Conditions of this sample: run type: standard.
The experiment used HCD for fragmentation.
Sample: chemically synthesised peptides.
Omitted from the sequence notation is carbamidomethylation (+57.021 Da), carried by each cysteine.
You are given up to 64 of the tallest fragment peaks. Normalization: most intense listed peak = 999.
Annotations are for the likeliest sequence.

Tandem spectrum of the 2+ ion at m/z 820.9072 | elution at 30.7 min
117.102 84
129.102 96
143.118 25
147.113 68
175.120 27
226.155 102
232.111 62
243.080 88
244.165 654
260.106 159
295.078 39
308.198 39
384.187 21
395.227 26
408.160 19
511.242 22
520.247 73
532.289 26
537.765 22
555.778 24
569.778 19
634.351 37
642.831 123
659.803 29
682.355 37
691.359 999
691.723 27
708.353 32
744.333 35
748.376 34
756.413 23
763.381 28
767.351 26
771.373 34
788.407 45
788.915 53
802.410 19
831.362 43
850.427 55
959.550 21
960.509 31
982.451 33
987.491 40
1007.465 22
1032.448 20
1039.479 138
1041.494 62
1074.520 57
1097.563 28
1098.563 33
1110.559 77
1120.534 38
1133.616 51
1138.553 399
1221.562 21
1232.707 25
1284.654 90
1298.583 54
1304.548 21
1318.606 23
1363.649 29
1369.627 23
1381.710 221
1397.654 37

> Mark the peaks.
691.36 y13²⁺; 244.17 y2; 1381.71 y13; 260.11 b2; 642.83 y12²⁺; 226.16 y2-H2O; 129.10 y1-H2O; 1284.65 y12; 147.11 y1; 232.11 a2; 1074.52 y10; 850.43 y8; 1298.58 b12; 987.49 y9; 308.20 int(PPL); 634.35 y6; 682.36 y13-H2O²⁺; 1397.65 b13; 771.37 y14²⁺; 395.23 int(PPLS); 532.29 int(PPLSH); 1007.47 b9; 537.77 y10²⁺

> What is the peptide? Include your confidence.
1. VCPPLSHSESFGVPK	confident, 99%